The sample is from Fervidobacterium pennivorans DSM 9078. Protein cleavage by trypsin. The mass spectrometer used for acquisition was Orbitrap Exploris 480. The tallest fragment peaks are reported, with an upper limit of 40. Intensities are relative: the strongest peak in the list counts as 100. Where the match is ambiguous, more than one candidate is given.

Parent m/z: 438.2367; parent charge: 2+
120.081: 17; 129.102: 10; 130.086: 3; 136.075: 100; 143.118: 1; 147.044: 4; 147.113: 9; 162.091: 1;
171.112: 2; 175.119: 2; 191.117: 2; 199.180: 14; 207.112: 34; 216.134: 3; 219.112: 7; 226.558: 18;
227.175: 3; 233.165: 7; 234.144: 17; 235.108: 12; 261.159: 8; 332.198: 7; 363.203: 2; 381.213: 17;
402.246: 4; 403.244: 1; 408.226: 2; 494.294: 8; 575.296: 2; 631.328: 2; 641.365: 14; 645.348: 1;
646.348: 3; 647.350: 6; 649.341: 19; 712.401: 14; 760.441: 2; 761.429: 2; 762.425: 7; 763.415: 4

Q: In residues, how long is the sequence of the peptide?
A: 7 residues.

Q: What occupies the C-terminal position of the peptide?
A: Residue: lysine (K).

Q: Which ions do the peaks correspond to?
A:
ion	m/z
y1 +K	147.113
y2 +S	234.144
y3 +F	381.213
y4 +L	494.294
y5 +F	641.365
y6 +A	712.401
b2 +YA	235.108
y1-H2O	129.102
y1-NH3	130.086
y2-H2O	216.134
y3-H2O	363.203
a2	207.112
internal AF-CO	191.117
internal AF	219.112
internal FL-CO	233.165
internal FL	261.159
internal AFL	332.198
internal FLF	408.226
imm F	120.081
imm Y	136.075

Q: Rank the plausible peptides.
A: YAFLFSK
ID confidence: firm, 99%